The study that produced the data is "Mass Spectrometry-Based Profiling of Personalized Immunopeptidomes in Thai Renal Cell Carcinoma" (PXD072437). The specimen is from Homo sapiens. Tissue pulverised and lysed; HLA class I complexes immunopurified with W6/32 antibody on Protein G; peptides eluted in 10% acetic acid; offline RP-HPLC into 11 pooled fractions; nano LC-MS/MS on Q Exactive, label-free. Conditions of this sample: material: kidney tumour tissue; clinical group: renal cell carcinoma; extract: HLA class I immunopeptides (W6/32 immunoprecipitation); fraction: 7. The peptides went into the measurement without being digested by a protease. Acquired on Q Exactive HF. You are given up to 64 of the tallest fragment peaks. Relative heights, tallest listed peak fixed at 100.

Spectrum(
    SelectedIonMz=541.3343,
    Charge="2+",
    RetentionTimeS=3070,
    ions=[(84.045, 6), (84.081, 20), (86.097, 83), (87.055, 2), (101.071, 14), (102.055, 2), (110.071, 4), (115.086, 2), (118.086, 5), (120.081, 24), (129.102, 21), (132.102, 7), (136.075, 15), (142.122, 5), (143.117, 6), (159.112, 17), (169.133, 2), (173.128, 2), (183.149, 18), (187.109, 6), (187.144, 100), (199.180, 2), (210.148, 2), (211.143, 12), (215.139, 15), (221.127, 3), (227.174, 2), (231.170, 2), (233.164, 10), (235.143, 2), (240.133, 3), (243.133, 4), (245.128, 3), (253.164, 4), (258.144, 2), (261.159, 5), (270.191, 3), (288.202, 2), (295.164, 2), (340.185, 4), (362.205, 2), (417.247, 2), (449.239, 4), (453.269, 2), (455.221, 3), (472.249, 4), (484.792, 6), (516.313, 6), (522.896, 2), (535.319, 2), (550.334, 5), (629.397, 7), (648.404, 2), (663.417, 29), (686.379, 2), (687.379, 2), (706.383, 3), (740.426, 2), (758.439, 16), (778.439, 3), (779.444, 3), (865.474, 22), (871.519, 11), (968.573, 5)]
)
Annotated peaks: y1 +I = 132.102, y2 +R = 288.202, y3 +E = 417.247, y4 +V = 516.313, y5 +I = 629.397, y6 +E = 758.439, y7 +L = 871.519, y8 +P = 968.573, y8^2 = 484.792, b2 +LP = 211.143, b4 +LE = 453.269, y2-18 = 270.191, y6-18 = 740.426, a2 = 183.149, internal-PLE = 340.185, imm(E-18) = 84.045, imm(L/I) = 86.097, imm(E) = 102.055
Hits:
1. LPLEIVERI (confident, 99%)
Modified residues: none; Elemental formula: C50H88N12O14; Theoretical neutral mass: 1080.6543 Da; Precursor error: -0.2 ppm; Share of listed intensity explained: 33%; Cleavages seen: 8 of 8; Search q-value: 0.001; Species: Homo sapiens; Precursor neutral mass: 1080.654 Da; Order taken from the database: none